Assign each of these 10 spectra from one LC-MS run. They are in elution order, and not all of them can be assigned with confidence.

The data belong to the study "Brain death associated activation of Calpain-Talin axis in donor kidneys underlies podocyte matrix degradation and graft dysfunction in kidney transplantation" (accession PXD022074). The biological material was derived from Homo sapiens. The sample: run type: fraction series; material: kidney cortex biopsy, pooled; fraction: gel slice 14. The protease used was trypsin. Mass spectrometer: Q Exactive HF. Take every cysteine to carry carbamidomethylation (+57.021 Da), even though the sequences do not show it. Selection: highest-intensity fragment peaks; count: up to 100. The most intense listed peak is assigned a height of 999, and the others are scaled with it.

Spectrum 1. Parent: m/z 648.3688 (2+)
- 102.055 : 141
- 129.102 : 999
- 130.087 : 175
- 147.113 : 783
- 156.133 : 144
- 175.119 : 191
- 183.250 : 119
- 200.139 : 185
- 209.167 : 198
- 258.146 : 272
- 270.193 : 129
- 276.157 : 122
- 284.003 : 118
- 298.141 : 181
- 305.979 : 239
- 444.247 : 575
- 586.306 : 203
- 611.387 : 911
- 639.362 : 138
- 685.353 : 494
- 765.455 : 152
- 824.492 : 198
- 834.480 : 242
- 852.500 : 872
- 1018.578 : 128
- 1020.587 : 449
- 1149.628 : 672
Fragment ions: 147.113: y1 +K; 276.157: y2 +E; 444.247: y4 +PA; 685.353: y7 +PGS; 270.193: b2 +IR; 611.387: b5 +LVE; 765.455: b7 +PG; 852.500: b8 +S; 1020.587: b10 +PA; 1149.628: b11 +E; 129.102: y1-H2O; 130.087: y1-NH3; 258.146: y2-H2O; 834.480: b8-H2O; 639.362: precursor-H2O 2+; 298.141: int PAE; 102.055: imm E
Possible identities:
1. IRLVEPGSPAEK, 99%
Modified residues: none
Monoisotopic mass: 1294.7245 Da
Error: -1.1 ppm
Intensity explained: 81%
Source protein: Na(+)/H(+) exchange regulatory cofactor NHE-RF1 (NHERF1, O14745)

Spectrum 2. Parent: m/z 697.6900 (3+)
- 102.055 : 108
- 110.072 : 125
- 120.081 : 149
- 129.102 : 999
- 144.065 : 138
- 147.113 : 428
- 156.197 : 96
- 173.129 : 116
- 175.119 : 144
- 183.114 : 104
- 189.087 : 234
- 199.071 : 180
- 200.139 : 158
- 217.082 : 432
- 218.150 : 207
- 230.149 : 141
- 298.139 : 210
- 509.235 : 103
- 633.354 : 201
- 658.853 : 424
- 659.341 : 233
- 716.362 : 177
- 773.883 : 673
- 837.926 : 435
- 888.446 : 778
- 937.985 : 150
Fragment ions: 147.113: y1 +K; 218.150: y2 +A; 658.853: y12 2+; 716.362: y13 2+ +N[Deamidated]; 773.883: y14 2+ +D; 837.926: y15 2+ +K; 888.446: y16 2+ +T; 937.985: y17 2+ +V; 659.341: y18 3+ +T; 217.082: b2 +DT; 129.102: y1-H2O; 200.139: y2-H2O; 199.071: b2-H2O; 298.139: b3-H2O; 189.087: a2; 230.149: int TK; 102.055: imm E
Possible identities:
1. DTVTKDN[Deamidated]GIRPSSLEQMAK, 85%
2. another sequence or form, 15%
Modified residues: deamidation on N7
Monoisotopic mass: 2090.0314 Da
Error: +8.0 ppm
Intensity explained: 84%
Source protein: Trifunctional enzyme subunit beta, mitochondrial (HADHB, P55084)

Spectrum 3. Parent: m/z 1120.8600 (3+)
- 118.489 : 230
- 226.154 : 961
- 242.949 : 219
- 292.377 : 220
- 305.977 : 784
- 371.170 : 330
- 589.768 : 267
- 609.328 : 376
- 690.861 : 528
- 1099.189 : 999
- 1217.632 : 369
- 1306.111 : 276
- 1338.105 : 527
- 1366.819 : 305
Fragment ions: 1217.632: y10; 609.328: y10 2+; 690.861: y11 2+ +Y; 1338.105: y22 2+; 1306.111: y22-CH4SO 2+; 371.170: b3-H2O; 1099.189: precursor-CH4SO 3+
Possible identities:
1. WTTAPKPTM[Oxidation]ADELYN[Deamidated]QDYPIHSVEDRHK via the M+1 peak, 45%
2. WTTAPKPTM[Oxidation]ADELYNQ[Deamidated]DYPIHSVEDRHK via the M+1 peak, 10%
3. another sequence or form, 45%

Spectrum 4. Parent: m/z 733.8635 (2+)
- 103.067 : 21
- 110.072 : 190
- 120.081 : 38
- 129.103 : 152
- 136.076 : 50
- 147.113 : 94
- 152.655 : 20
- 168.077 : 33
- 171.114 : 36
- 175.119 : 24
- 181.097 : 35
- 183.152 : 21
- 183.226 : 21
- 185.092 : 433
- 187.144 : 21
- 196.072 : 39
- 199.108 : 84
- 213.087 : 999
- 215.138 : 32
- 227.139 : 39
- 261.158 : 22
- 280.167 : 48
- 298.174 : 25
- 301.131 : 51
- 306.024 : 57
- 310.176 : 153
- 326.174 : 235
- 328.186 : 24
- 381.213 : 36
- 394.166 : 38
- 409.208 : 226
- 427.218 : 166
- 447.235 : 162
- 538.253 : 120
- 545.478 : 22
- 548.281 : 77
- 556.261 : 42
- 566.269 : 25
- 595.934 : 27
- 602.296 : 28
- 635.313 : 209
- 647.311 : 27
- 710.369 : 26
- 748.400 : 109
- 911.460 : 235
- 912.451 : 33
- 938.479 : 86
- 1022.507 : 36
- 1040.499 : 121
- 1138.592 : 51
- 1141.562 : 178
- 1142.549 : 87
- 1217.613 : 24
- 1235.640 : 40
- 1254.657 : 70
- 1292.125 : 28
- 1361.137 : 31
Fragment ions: 147.113: y1 +K; 310.176: y2 +Y; 447.235: y3 +H; 548.281: y4 +T; 635.313: y5 +S; 748.400: y6 +L; 911.460: y7 +Y; 1040.499: y8 +E; 1141.562: y9 +T; 213.087: b2 +[Delta:H(2)C(2)]-AD; 326.174: b3 +L; 427.218: b4 +T; 556.261: b5 +E; 129.103: y1-H2O; 409.208: b4-H2O; 538.253: b5-H2O; 185.092: a2; 298.174: a3; 187.144: int LT-CO; 215.138: int LT; 301.131: int HY; 110.072: imm H; 136.076: imm Y
Possible identities:
1. [Delta:H(2)C(2)]-ADLTEYLSTHYK, 90%
Modified residues: an acetaldehyde adduct on the N-terminus
Monoisotopic mass: 1465.7089 Da
Error: +2.4 ppm
Intensity explained: 76%
Source protein: Cytochrome b-c1 complex subunit 1, mitochondrial (UQCRC1, P31930)

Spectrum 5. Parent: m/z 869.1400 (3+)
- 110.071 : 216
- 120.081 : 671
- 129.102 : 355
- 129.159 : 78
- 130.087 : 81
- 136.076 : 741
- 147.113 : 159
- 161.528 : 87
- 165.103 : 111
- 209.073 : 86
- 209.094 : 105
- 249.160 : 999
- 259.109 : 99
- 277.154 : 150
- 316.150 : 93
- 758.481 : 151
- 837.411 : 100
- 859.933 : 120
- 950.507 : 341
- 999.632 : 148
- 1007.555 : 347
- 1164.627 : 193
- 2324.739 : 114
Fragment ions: 147.113: y1 +K; 758.481: y7; 999.632: y9 +LQ; 950.507: y17 2+; 1164.627: y21 2+; 277.154: b2 +YI; 129.102: y1-H2O; 130.087: y1-NH3; 249.160: a2; 316.150: int TDV; 136.076: imm Y
Possible identities:
1. YITDVLTEEDALEILQKGQIGKK via the M+1 peak, 60%
2. another sequence or form, 40%

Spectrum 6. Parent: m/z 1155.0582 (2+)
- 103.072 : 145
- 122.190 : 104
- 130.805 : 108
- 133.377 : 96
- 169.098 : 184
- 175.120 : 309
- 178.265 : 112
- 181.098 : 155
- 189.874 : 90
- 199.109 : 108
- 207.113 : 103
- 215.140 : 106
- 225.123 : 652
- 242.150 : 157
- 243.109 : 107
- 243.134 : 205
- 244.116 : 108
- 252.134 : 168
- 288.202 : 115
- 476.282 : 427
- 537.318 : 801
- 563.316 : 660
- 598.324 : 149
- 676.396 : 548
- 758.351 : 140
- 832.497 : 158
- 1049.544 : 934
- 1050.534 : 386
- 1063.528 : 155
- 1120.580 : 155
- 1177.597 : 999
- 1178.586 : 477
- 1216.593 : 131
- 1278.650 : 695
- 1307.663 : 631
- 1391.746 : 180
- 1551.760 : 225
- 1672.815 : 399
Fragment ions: 175.120: y1 +R; 288.202: y2 +L; 476.282: y4 +ST; 563.316: y5 +S; 676.396: y6 +L; 832.497: y8 +GV; 1049.544: y10 +GC; 1120.580: y11 +A; 1177.597: y12 +G; 1278.650: y13 +T; 1391.746: y14 +L; 1551.760: y15 +C; 243.134: b2 +[Acetyl]-LS; 598.324: b5 +LQN; 758.351: b6 +C; 225.123: b2-H2O; 215.140: a2; 242.150: int LQ; 243.109: int QN
Possible identities:
1. [Acetyl]-LSLQNCCLTGAGCGVLSSTLR, 85%
2. another sequence or form, 15%
Modified residues: acetylation on the N-terminus
Monoisotopic mass: 2308.0974 Da
Error: +1.9 ppm
Intensity explained: 61%
Source protein: Ribonuclease inhibitor (RNH1, P13489)

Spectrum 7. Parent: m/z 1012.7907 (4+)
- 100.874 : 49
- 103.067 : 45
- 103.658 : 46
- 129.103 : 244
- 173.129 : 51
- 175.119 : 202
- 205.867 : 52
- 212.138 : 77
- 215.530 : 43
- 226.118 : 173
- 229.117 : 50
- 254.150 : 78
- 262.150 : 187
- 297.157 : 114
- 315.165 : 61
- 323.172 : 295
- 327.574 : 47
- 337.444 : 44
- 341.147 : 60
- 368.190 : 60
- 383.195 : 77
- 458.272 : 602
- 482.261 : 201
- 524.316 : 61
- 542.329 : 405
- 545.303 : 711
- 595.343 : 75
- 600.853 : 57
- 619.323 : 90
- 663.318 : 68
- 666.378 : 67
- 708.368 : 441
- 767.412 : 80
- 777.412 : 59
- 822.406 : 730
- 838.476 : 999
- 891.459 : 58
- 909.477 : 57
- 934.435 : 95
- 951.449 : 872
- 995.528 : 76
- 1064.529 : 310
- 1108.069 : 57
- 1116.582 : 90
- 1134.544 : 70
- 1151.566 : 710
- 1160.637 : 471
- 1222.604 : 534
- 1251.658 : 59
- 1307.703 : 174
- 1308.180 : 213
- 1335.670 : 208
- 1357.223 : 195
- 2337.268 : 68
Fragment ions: 175.119: y1 +R; 262.150: y2 +S; 458.272: y4 +PV; 545.303: y5 +S; 708.368: y6 +Y; 822.406: y7 +N; 951.449: y8 +E; 1064.529: y9 +L; 1151.566: y10 +S; 1222.604: y11 +A; 1335.670: y12 +I; 542.329: b6; 838.476: b10; 1160.637: b13 +PPQ; 1307.703: b26 2+; 1357.223: b27 2+ +V; 995.528: b30 3+ +IAS; 934.435: y8-NH3; 1134.544: y10-NH3; 524.316: b6-H2O; 226.118: int PQ; 229.117: int DL; 297.157: int APAG; 315.165: int ATAA; 323.172: int PPQ; 341.147: int PQD; 383.195: int LPN[Deamidated]G; 482.261: int PN[Deamidated]GLV; 595.343: int PN[Deamidated]GLVI
Possible identities:
1. VKATAAPAGAPPQPQDLEFTKLPN[Deamidated]GLVIASLENYSPVSR, 85%
2. another sequence or form, 15%
Modified residues: deamidation on N24
Monoisotopic mass: 4047.1317 Da
Error: +0.5 ppm
Intensity explained: 83%
Source protein: Cytochrome b-c1 complex subunit 2, mitochondrial (UQCRC2, P22695)

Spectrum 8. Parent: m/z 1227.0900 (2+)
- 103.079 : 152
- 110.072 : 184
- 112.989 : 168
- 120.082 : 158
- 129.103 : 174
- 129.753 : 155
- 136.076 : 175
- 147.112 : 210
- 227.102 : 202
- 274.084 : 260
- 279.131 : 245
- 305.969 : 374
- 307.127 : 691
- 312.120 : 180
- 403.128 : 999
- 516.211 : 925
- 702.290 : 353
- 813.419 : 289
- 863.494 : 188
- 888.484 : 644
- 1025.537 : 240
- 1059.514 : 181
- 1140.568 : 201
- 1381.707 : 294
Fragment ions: 147.112: y1 +K; 888.484: y8; 1025.537: y9 +H; 1140.568: y10 +D; 1381.707: y12 +LQ; 274.084: b2 +[Acetyl]-AC; 403.128: b3 +E; 516.211: b4 +L; 702.290: b5 +W; 129.103: y1-H2O; 110.072: imm H
Possible identities:
1. [Acetyl]-ACELWEQILQDHPTDMLALK, 40%
2. another sequence or form, 60%

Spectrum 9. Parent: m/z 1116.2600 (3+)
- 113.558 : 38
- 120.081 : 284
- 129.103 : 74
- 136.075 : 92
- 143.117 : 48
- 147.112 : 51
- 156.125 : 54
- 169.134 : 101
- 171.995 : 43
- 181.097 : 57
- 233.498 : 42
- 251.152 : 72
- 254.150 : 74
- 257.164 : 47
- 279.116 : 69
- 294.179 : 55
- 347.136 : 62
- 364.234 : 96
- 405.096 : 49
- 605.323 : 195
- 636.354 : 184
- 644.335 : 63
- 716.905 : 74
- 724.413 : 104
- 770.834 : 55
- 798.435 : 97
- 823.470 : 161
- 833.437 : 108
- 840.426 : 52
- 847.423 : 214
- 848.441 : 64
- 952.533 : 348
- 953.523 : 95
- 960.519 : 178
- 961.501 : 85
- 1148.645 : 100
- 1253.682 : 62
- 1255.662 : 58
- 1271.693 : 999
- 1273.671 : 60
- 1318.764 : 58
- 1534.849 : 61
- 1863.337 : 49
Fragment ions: 147.112: y1 +K; 605.323: y6; 847.423: y8 +NQ; 960.519: y9 +L; 1271.693: y12 +PTL; 636.354: y12 2+; 251.152: b2 +LH; 364.234: b3 +L; 724.413: b6 +VNF; 823.470: b7 +V; 952.533: b8 +E; 1148.645: b10 +PV; 1318.764: b12 +GL; 716.905: b13 2+ +N; 798.435: b14 2+ +Y; 129.103: y1-H2O; 1253.682: y12-H2O; 833.437: b15-NH3 2+; 254.150: int PVG; 279.116: int MF; 120.081: imm F; 136.075: imm Y
Possible identities:
1. LHLVNFVEPVGLNYSMFIPTLLNQGTTAQK via the M+2 peak, 90%
Modified residues: none
Monoisotopic mass: 3343.7639 Da
Intensity explained: 75%
Source protein: Peroxisomal acyl-coenzyme A oxidase 1 (ACOX1, Q15067)

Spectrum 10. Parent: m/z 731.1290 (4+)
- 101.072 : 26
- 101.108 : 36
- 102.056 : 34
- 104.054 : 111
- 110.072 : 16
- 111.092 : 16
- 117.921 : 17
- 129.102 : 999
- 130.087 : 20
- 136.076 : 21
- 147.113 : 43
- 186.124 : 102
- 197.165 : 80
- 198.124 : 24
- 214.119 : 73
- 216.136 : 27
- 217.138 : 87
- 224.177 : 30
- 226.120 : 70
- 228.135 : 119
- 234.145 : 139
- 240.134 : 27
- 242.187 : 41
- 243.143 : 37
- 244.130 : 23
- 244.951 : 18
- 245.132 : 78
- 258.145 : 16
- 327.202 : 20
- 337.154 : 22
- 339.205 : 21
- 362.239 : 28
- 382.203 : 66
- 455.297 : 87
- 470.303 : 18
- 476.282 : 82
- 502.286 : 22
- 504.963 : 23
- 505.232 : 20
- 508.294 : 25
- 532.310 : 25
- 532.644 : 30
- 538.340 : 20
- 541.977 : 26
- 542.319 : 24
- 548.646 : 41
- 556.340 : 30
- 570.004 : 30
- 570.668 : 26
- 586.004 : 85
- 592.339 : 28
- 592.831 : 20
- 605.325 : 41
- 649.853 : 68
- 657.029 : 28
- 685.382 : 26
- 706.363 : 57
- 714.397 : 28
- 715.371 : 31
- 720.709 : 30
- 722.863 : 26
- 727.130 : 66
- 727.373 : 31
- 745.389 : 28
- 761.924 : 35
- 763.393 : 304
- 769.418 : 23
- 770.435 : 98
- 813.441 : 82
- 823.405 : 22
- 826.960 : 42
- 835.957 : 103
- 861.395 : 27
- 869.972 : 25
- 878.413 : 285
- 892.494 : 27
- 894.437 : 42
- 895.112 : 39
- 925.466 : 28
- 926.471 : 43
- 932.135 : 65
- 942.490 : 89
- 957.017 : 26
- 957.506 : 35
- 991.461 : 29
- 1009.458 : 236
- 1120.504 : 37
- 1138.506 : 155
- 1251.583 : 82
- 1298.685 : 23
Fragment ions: 147.113: y1 +K; 592.831: y9 2+; 1298.685: y10 +N; 649.853: y10 2+; 470.303: b4; 925.466: b16 2+; 129.102: y1-H2O; 130.087: y1-NH3; 101.108: imm K; 102.056: imm E; 104.054: imm M; 136.076: imm Y
Possible identities:
1. DLIKLFACYNDGVINLLEKFFEMK via the M+1 peak, 30%
2. DLIKLFACYN[Deamidated]DGVINLLEKFFEMK, 10%
3. another sequence or form, 60%
Either deamidation, or the instrument picked a heavier isotope.